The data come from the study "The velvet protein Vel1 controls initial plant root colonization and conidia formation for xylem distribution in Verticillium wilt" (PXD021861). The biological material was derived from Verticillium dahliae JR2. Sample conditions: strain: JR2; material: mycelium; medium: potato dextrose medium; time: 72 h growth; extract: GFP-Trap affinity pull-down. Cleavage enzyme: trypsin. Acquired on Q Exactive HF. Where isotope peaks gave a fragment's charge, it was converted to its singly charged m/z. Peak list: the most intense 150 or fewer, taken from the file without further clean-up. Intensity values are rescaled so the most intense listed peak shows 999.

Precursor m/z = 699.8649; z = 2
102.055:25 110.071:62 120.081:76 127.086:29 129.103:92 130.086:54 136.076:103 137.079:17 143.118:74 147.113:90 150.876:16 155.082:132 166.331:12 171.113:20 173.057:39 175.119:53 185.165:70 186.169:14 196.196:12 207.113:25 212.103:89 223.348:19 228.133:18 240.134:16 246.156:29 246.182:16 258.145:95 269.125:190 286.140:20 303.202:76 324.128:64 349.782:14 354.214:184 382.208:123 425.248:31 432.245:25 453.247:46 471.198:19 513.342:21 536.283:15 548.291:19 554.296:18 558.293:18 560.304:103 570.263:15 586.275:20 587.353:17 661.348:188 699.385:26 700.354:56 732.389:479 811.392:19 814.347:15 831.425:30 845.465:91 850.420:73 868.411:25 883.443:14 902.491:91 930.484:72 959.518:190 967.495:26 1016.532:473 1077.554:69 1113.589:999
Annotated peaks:
y1 +K: 147.11
y2 +V: 246.18
y3 +G: 303.20
y4 +E: 432.25
y6 +GA: 560.30
y7 +T: 661.35
y8 +A: 732.39
y9 +I: 845.47
y10 +G: 902.49
y11 +G: 959.52
y12 +G: 1016.53
y13 +P: 1113.59
b2 +N[+0.9840]G: 173.06
b3 +I: 286.14
b12: 967.50
y1-H2O: 129.10
y1-NH3: 130.09
y13-H2O^2: 548.29
a3: 258.15
internal-PG-CO: 127.09
internal-GI-CO: 143.12
internal-PG: 155.08
internal-GI: 171.11
internal-PGG: 212.10
internal-GGI: 228.13
internal-PGGG: 269.13
internal-PGGGI: 382.21
internal-PGGGIA: 453.25
E immonium: 102.06
First choice: N[+0.9840]GIPGGGIATGAEGVK (0.98)
Chemical formula: C59H99N17O22
Share of listed intensity explained: 74%
Protein: Peptide hydrolase (BJF96_g6525, A0A2J8EW69)
Organism: Verticillium dahliae
Stretches of unproven order: N1-G2, G11-A12